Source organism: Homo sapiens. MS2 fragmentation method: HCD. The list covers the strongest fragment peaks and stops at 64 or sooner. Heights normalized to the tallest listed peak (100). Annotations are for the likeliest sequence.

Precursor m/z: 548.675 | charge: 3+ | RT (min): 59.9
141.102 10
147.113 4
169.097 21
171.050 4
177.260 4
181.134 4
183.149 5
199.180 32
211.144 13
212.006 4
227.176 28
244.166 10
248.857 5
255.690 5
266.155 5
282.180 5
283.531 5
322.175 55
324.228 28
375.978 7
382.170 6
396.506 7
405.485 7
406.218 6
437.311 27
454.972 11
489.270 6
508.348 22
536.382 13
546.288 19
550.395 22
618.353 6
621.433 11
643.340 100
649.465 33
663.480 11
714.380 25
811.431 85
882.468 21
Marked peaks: 147.11 (y1); 244.17 (y2); 489.27 (y5); 546.29 (y6); 643.34 (y7); 322.18 (y7 2+); 714.38 (y8); 811.43 (y9); 406.22 (y9 2+); 882.47 (y10); 227.18 (b2); 536.38 (b5); 649.47 (b6); 199.18 (a2); 141.10 (int. AP-CO); 169.10 (int. AP); 183.15 (int. PL-CO); 211.14 (int. PL); 282.18 (int. LAP); 324.23 (int. PLL); 437.31 (int. PLLL); 508.35 (int. PLLLA)
Peptide candidates:
1. LLVPLLLAPAPGSSAPK, probability 99%
Mods: none | Calculated monoisotopic mass: 1643.0022 Da | Species: Homo sapiens | Measured neutral mass: 1643.003 Da | Residues whose order the peaks leave open: V3-L5, S13-A15